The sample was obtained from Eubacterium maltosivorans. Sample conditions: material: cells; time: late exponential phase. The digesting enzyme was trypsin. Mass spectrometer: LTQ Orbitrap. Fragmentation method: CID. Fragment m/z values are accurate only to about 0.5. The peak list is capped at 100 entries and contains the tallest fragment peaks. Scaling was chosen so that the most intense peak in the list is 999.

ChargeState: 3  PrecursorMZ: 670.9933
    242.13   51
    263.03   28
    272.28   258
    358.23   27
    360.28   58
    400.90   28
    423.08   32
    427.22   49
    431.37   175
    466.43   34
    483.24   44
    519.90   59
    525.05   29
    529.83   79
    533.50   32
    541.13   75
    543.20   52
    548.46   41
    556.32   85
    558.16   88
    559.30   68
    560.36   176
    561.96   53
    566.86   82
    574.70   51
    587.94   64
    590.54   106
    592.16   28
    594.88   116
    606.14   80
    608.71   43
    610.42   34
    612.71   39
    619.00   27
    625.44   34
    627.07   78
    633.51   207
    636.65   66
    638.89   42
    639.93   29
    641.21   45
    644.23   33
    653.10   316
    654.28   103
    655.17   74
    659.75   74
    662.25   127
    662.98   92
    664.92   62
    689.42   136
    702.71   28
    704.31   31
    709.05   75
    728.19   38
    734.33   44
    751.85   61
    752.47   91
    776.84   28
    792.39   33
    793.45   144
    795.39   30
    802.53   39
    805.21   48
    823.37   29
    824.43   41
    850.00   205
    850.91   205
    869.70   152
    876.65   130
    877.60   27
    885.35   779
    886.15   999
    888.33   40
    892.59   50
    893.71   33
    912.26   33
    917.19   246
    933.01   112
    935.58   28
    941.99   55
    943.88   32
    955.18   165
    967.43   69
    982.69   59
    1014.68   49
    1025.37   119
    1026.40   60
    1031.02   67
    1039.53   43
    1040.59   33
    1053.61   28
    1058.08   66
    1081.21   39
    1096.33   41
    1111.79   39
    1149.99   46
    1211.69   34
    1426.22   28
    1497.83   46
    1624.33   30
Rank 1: LKADEEHYAMAQDYAKK
Estimated probability: 0.99
Could also be: -
Elemental formula: C88H135N23O29S; Calculated monoisotopic mass: 2009.9517 Da; Matched intensity: 24%; Cleavages seen: 9 of 16; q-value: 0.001; Taxon: Eubacterium maltosivorans; Observed mass: 2009.958 Da
Fragment annotation:
- b2, 242.13
- b14+++, 556.32
- b10++ or y10++, 594.88
- y16+++, 633.51
- b13++, 751.85
- y6, 752.47
- y13++, 792.39
- y14++, 850.00
- y15-H2O++, 876.65
- y15++, 885.35
- b16++, 933.01
- y9, 1025.37
- y9 M+1, 1026.40
- b9-H2O, 1039.53
- b9-H2O M+1, 1040.59